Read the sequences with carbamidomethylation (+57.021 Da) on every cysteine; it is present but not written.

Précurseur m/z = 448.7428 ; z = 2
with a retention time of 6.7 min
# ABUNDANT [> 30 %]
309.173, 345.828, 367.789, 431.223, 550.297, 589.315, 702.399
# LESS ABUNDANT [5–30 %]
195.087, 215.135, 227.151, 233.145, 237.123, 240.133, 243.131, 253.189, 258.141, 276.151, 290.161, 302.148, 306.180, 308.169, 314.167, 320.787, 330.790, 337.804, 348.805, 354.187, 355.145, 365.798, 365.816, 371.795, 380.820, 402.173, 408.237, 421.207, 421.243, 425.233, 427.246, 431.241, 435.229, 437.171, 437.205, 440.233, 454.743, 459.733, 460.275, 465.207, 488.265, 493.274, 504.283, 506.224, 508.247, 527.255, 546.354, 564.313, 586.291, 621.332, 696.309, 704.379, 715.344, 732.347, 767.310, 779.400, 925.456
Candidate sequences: {"GHLEIAEK": "99%"}
Modified residues: none | Formula: C39H65N11O13 | Theoretical neutral mass: 895.4763 Da | Backbone bonds with an ion: 5 of 7 | From protein: Serine--tRNA ligase, mitochondrial (SARS2, Q9N0F3) | Position in protein: 204-211 | Taxon: Bos taurus
Ion assignments: 702.399 = y6, 550.297 = b5, 589.315 = y5, 308.169 = b3, 437.205 = b4, 195.087 = b2, 460.275 = y4, 276.151 = y2, 314.167 = int EIA, 621.332 = b6, 290.161 = b3-H2O, 493.274 = int HLEI, 258.141 = y2-H2O, 440.233 = p-NH3++

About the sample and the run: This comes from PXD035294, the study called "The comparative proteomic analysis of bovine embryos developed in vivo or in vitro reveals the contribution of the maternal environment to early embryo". The sample derives from Bos taurus. Digestion was done with trypsin. Spectrometer: timsTOF.